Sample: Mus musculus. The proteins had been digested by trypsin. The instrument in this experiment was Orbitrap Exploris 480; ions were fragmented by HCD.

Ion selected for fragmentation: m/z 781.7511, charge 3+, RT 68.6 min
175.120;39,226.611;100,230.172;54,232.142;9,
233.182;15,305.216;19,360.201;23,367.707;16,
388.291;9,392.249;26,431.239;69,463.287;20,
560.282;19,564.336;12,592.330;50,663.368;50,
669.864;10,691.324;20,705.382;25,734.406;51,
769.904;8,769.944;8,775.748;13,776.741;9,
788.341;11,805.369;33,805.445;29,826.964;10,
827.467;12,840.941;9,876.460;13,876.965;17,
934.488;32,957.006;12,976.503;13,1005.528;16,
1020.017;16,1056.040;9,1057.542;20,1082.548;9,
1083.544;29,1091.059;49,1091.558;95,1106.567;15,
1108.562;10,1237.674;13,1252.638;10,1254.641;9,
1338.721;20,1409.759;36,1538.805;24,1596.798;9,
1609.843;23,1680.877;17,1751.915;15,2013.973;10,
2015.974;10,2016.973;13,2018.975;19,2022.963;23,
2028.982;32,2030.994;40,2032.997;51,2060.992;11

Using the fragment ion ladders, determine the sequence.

Precursor m/z 781.7511 at 3+ works out to 2342.231 Da neutral mass.

y-ion ladder, read starting at the C-terminus, from H2O plus a proton (19.018):
y1 175.120: +156.102 = R
y2 232.142: +57.022 = G
y(n) 360.201: +128.059 = possibly Q, or A + G
y(n) 431.239: +71.038 = A
y(n) 560.282: +129.043 = E
y(n) 691.324: +131.042 = M
y(n) 805.369: +114.045 = N
y(n) 1237.674: +432.305 = K(+304.21)
y(n) 1338.721: +101.047 = T
y(n) 1409.759: +71.038 = A
y(n) 1538.805: +129.046 = E
y(n) 1609.843: +71.038 = A
y(n) 1680.877: +71.034 = A
y(n) 1751.915: +71.038 = A
Taking the last y ion from MH+ leaves 591.32 = possibly T + W, after taking off the terminal +304.21

b ladder, starting at 1.007 for a proton, read from the N-terminus:
b1 392.249: +391.242 = S with the terminal +304.21
b2 463.287: +71.038 = A
b3 592.330: +129.043 = E
b4 663.368: +71.038 = A
b5 734.406: +71.038 = A
b6 805.445: +71.039 = A
b7 934.488: +129.043 = E
b8 1005.528: +71.040 = A
b9 1106.567: +101.039 = T

What the steps support is (+304.21)-SAEAAAEATK(+304.21)NMEA<gap 128.059>GR; they leave the rest open.

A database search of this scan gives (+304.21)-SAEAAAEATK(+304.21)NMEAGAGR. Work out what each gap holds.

GA accounts for the 128.059 gap (calc. 128.059).
Whole peptide: calculated 2342.215 Da, measured 2342.231.

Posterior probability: 99%
Peak assignments: 175.120 y1, 232.142 y2, 305.216 whole tag, 360.201 y4, 392.249 b1, 431.239 y5, 463.287 b2, 560.282 y6, 564.336 a3, 592.330 b3, 663.368 b4, 669.864 y10++, 691.324 y7, 705.382 y11++, 734.406 b5, 769.904 y12++, 769.944 b10++, 775.748 precursor-H2O+++, 788.341 y8-NH3, 805.369 y8, 805.445 b6, 826.964 b11++, 827.467 b11++ isotope, 840.941 y14++, 876.460 y15++, 876.965 y15++ isotope, 934.488 b7, 957.006 b13++, 976.503 y17++, 1005.528 b8, 1106.567 b9, 1237.674 y9, 1338.721 y10, 1409.759 y11, 1538.805 y12, 1609.843 y13, 1680.877 y14, 1751.915 y15